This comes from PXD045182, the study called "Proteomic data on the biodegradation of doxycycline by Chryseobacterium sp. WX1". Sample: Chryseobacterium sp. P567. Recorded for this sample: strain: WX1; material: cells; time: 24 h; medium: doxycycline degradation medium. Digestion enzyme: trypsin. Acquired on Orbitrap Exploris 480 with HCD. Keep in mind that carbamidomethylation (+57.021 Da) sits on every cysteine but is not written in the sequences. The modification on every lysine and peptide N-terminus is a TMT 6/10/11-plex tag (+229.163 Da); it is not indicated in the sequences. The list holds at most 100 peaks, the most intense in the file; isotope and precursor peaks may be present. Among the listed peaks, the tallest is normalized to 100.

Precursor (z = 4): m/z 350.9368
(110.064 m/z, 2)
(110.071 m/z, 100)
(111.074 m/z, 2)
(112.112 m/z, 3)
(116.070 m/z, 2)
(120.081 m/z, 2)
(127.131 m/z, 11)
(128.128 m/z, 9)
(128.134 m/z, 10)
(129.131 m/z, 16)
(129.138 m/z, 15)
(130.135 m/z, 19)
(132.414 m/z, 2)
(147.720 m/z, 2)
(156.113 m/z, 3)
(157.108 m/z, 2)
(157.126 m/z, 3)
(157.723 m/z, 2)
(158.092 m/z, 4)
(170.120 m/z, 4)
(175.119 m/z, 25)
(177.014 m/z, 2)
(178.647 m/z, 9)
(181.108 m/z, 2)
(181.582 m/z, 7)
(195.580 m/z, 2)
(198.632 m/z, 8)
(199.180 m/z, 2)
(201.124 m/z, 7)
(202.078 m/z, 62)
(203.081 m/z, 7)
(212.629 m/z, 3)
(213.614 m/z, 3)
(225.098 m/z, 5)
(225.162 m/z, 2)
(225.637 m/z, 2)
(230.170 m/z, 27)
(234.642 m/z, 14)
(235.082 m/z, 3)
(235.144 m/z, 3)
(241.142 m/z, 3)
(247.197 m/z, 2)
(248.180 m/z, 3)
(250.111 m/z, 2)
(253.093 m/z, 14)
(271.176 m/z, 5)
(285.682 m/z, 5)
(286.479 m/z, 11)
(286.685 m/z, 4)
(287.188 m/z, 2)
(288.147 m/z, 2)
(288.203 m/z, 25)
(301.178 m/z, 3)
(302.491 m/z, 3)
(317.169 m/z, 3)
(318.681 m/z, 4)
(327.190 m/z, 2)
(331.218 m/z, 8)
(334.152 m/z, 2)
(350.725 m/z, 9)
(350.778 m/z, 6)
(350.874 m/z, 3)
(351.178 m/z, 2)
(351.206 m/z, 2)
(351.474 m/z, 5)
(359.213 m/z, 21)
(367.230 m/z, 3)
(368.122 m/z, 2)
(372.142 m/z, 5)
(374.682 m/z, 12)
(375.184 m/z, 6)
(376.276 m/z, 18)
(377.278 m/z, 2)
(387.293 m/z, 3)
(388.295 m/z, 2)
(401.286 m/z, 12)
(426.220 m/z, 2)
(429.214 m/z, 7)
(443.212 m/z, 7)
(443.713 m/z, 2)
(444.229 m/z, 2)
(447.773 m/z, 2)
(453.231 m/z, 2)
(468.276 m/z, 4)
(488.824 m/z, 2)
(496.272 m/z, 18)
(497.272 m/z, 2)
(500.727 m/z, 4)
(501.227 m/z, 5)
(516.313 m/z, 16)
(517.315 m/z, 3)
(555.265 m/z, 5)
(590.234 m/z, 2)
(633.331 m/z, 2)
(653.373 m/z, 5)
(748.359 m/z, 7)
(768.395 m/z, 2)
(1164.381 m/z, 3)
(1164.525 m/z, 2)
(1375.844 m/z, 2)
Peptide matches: {"EHHDHDIIR": "very high, 99%"}
Chemical formula: C57[13C]4H94N19[15N]O18
Calculated monoisotopic mass: 1399.7160 Da
Intensity explained: 60%
Protein match: Enoyl-CoA hydratase (EU348_20050, A0A411DSP0)
Observed mass: 1399.718 Da
Assigned peaks:
- 110.071: imm. H
- 111.074: imm. H 13C
- 127.131: tag reporter
- 128.128: tag reporter
- 128.134: tag reporter
- 129.131: tag reporter
- 129.138: tag reporter
- 130.135: tag reporter
- 157.108: y1-H2O
- 158.092: y1-NH3
- 175.119: y1
- 225.098: int. HD-CO
- 230.170: whole tag
- 253.093: int. HD
- 271.176: y2-NH3
- 288.203: y2
- 302.491: y7³⁺
- 317.169: b3²⁺
- 318.681: y5-NH3²⁺
- 327.190: y5²⁺
- 331.218: a1
- 334.152: b6³⁺
- 359.213: b1
- 368.122: int. DHD
- 374.682: b4²⁺
- 375.184: b4²⁺ 13C
- 401.286: y3
- 443.212: b5²⁺
- 443.713: b5²⁺ 13C
- 444.229: y7-H2O²⁺
- 453.231: y7²⁺
- 468.276: a2
- 496.272: b2
- 497.272: b2 13C
- 500.727: b6²⁺
- 516.313: y4
- 517.315: y4 13C
- 633.331: b3
- 653.373: y5
- 748.359: b4
- 768.395: y6